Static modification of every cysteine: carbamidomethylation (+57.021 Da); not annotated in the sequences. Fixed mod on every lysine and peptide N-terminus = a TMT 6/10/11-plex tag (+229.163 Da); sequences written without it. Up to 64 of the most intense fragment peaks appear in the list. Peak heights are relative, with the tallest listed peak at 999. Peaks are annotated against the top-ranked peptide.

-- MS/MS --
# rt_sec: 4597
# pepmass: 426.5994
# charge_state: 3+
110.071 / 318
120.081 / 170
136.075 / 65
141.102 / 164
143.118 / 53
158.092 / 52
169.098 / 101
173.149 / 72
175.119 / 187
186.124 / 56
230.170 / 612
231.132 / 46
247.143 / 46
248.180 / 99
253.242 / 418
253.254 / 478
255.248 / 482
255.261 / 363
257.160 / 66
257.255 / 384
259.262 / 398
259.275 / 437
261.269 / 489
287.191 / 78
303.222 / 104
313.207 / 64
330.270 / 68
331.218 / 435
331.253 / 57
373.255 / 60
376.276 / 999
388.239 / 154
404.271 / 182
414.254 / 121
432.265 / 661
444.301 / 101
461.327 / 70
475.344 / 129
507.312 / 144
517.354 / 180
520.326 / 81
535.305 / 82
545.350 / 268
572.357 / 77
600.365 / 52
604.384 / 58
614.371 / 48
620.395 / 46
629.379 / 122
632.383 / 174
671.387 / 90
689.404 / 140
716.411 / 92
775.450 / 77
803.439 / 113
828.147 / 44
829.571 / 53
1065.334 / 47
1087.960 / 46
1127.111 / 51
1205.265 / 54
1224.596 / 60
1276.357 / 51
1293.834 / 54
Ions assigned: y1 at 376.276; y2 at 475.344; b1 at 331.218; b2 at 432.265; b3 at 545.350; b4 at 632.383; b5 at 689.404; b6 at 803.439; y3-NH3 at 572.357; y4-NH3 at 629.379; y5-NH3 at 716.411; b2-H2O at 414.254; b4-H2O at 614.371; b5-H2O at 671.387; a1 at 303.222; a2 at 404.271; a3 at 517.354; a4 at 604.384; a6 at 775.450; tag ion at 230.170
Top candidate: TTLSGNVK (0.99)
Mods: only the fixed ones | Monoisotopic mass: 1276.7756 Da | Error: +0.6 ppm | Explained intensity: 42% | Cleavages seen: 7 of 7 | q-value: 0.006 | Precursor neutral mass: 1276.776 Da

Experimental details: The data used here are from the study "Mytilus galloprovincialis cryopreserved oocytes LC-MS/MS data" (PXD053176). The sample comes from Mytilus galloprovincialis. Enzyme used for proteolysis: trypsin. Instrument | LTQ Orbitrap Elite.